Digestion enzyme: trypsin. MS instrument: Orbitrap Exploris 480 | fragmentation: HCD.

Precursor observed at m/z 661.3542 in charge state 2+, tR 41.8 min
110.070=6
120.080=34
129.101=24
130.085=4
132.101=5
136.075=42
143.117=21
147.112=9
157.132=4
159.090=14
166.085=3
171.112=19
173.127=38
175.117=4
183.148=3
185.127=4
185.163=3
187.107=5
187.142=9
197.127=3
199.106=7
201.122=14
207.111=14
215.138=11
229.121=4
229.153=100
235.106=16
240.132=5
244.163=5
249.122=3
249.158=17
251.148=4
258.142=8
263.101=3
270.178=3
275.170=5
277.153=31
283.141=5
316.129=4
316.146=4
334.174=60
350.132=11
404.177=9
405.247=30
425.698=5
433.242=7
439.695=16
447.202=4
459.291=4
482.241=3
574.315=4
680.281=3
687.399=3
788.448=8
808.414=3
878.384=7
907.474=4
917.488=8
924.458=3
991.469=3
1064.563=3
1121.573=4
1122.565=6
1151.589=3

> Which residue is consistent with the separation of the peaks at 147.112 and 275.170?
The residue matching the gap of 128.058 is glutamine (Q), residue mass 128.059.

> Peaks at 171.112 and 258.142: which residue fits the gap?
The interval measures 87.030 and matches serine (S), residue mass 87.032.

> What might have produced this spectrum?
GLSFETLDAIQK, 99%

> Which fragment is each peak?
147.112 (y(1)) | 275.170 (y(2)) | 459.291 (y(4)) | 574.315 (y(5)) | 687.399 (y(6)) | 788.448 (y(7)) | 917.488 (y(8)) | 1064.563 (y(9)) | 1151.589 (y(10)) | 171.112 (b(2)) | 258.142 (b(3)) | 129.101 (y(1)-18) | 130.085 (y(1)-17) | 240.132 (b(3)-18) | 143.117 (a(2)) | 120.080 (immonium F)